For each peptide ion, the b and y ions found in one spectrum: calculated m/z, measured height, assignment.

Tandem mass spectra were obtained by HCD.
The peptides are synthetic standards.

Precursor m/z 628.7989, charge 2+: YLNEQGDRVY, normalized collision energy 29
182.081   12 y1 | 277.155   47 b2 | 281.150   4 y2 | 369.182   1 y6(2+) | 391.198   18 b3 |
437.251   14 y3 | 488.728   7 b8(2+) | 490.725   6 y8(2+) | 520.240   8 b4 | 538.262   4 b9(2+) |
547.267   3 y9(2+) | 552.278   7 y4 | 609.299   50 y5 | 648.299   2 b5 | 737.358   40 y6 |
866.400   29 y7 | 976.448   6 b8 | 980.443   100 y8 | 1075.517   2 b9 | 1093.527   11 y9

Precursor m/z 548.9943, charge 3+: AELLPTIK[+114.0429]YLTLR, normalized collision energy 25
175.119   1 y1 | 201.087   22 b2 | 314.171   18 b3 | 389.251   6 y3 | 427.255   5 b4 |
454.272   5 y6(2+) | 502.335   5 y4 | 510.814   3 y7(2+) | 561.338   1 y8(2+) | 609.864   100 y9(2+) |
625.356   1 b6 | 665.398   10 y5 | 666.406   24 y10(2+) | 722.948   19 y11(2+) | 787.469   2 y12(2+) |
907.536   4 y6 | 1020.620   1 y7 | 1218.720   4 y9

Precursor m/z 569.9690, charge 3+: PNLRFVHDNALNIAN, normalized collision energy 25
133.061   12 y1 | 204.098   3 y2 | 547.281   1 b9(2+) | 582.799   8 b10(2+) | 639.341   14 b11(2+) |
696.363   100 b12(2+) | 752.905   41 b13(2+) | 788.423   18 b14(2+)

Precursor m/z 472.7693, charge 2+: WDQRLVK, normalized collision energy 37
147.113   50 y1 | 246.181   11 y2 | 258.187   2 y4(2+) | 293.640   7 b4(2+) | 302.114   6 b2 |
322.216   19 y5(2+) | 350.182   4 b5(2+) | 359.265   4 y3 | 379.730   4 y6(2+) | 430.172   1 b3 |
586.273   41 b4 | 643.425   100 y5 | 699.357   25 b5 | 758.452   85 y6 | 798.426   11 b6

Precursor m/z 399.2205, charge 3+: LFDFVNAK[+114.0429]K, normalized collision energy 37
147.113   23 y1 | 261.160   51 b2 | 376.187   100 b3 | 389.251   83 y2 | 460.288   63 y3 |
523.255   3 b4 | 574.331   63 y4 | 673.399   27 y5 | 820.468   7 y6 | 935.495   5 y7

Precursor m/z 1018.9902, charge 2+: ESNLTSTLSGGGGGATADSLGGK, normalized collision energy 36
147.113   11 y1 | 204.134   25 y2 | 217.082   9 b2 | 261.156   77 y3 | 331.125   60 b3 |
374.240   35 y4 | 444.209   27 b4 | 461.272   100 y5 | 545.257   21 b5 | 576.299   51 y6 |
647.336   55 y7 | 748.384   62 y8 | 819.421   20 y9 | 876.442   27 y10 | 933.452   23 b9 |
990.474   33 b10 | 1047.495   21 b11 | 1104.517   61 b12 | 1191.560   84 y15 | 1304.644   23 y16 |
1492.724   10 y18

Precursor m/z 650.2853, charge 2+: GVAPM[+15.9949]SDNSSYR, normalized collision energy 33
157.097   18 b2 | 175.119   2 y1 | 228.134   5 b3 | 338.182   1 y2 | 425.214   2 y3 |
488.195   3 y8(2+) | 512.246   3 y4 | 536.722   100 y9(2+) | 572.240   10 y10(2+) | 626.289   6 y5 |
741.316   3 y6 | 828.348   16 y7 | 975.384   6 y8 | 1072.436   9 y9

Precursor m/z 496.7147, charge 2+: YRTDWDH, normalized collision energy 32
156.077   97 y1 | 271.104   17 y2 | 320.172   6 b2 | 415.183   2 y6(2+) | 421.219   2 b3 |
457.183   9 y3 | 536.246   53 b4 | 572.210   2 y4 | 673.258   8 y5 | 722.326   10 b5 |
837.353   100 b6

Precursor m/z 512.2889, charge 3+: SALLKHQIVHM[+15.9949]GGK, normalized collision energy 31
131.081   66 y3(2+) | 147.113   7 y1 | 159.076   38 b2 | 261.156   9 y3 | 272.160   31 b3 |
273.129   3 y5(2+) | 322.663   7 y6(2+) | 385.245   2 b4 | 389.732   28 b7(2+) | 408.191   10 y4 |
443.234   3 y8(2+) | 446.274   3 b8(2+) | 511.764   100 y9(2+) | 545.250   31 y5 | 564.338   3 b10(2+) |
575.811   40 y10(2+) | 632.353   66 y11(2+) | 644.318   31 y6 | 650.398   3 b6 | 688.895   78 y12(2+) |
694.877   3 b13(2+) | 724.414   10 y13(2+) | 757.403   16 y7 | 778.457   3 b7 | 885.461   10 y8 |
1022.520   10 y9

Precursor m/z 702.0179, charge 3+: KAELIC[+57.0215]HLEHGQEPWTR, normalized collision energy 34
175.119   100 y1 | 200.139   15 b2 | 276.167   6 y2 | 329.182   11 b3 | 426.723   13 b7(2+) |
442.266   9 b4 | 462.246   6 y3 | 505.744   31 y8(2+) | 559.299   83 y4 | 626.807   9 y10(2+) |
688.341   19 y5 | 695.337   31 y11(2+) | 715.381   15 b6 | 775.352   39 y12(2+) | 816.400   13 y6 |
831.894   22 y13(2+) | 852.440   11 b7 | 873.421   70 y7 | 888.436   19 y14(2+) | 952.957   28 y15(2+) |
988.476   43 y16(2+) | 1010.480   54 y8 | 1139.523   39 y9 | 1252.607   20 y10

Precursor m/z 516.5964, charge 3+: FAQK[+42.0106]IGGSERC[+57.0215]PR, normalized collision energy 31
219.113   11 b2 | 272.172   1 y2 | 294.655   2 y4(2+) | 347.171   4 b3 | 431.203   3 y7(2+) |
432.202   2 y3 | 459.714   44 y8(2+) | 516.256   55 y9(2+) | 517.277   6 b4 | 588.303   1 y4 |
601.309   68 y10(2+) | 665.338   100 y11(2+) | 700.857   59 y12(2+)

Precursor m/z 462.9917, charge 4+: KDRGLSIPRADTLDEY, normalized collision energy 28
182.081   90 y1 | 311.124   1 y2 | 329.188   3 b6(2+) | 385.730   12 b7(2+) | 403.895   4 b11(3+) |
437.577   19 b12(3+) | 457.252   1 b4 | 475.272   5 b13(3+) | 512.307   1 b9(2+) | 513.614   68 b14(3+) |
556.629   6 b15(3+) | 605.339   11 b11(2+) | 655.862   41 b12(2+) | 657.368   2 b6 | 712.404   29 b13(2+) |
769.918   100 b14(2+)

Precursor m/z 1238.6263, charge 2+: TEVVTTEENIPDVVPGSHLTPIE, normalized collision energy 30
231.098   29 b2 | 261.145   2 y2 | 330.166   40 b3 | 358.197   17 y3 | 429.234   15 b4 |
459.245   4 y4 | 530.282   8 b5 | 631.330   4 b6 | 709.388   6 y6 | 760.372   7 b7 |
889.415   8 b8 | 950.494   100 y9 | 1049.563   17 y10 | 1116.542   35 b10 | 1148.631   7 y11 |
1360.711   86 y13 | 1473.795   5 y14 | 1587.838   4 y15 | 1716.880   4 y16

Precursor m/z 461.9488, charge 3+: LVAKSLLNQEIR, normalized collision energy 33
175.119   39 y1 | 213.160   39 b2 | 273.156   2 y4(2+) | 284.197   3 b3 | 288.203   65 y2 |
330.177   1 y5(2+) | 412.292   4 b4 | 417.246   40 y3 | 499.324   9 b5 | 545.304   50 y4 |
550.825   27 y9(2+) | 586.343   37 y10(2+) | 612.408   20 b6 | 635.878   13 y11(2+) | 659.347   84 y5 |
725.492   8 b7 | 772.431   40 y6 | 839.535   2 b8 | 885.515   27 y7 | 972.547   100 y8 |
1100.642   4 y9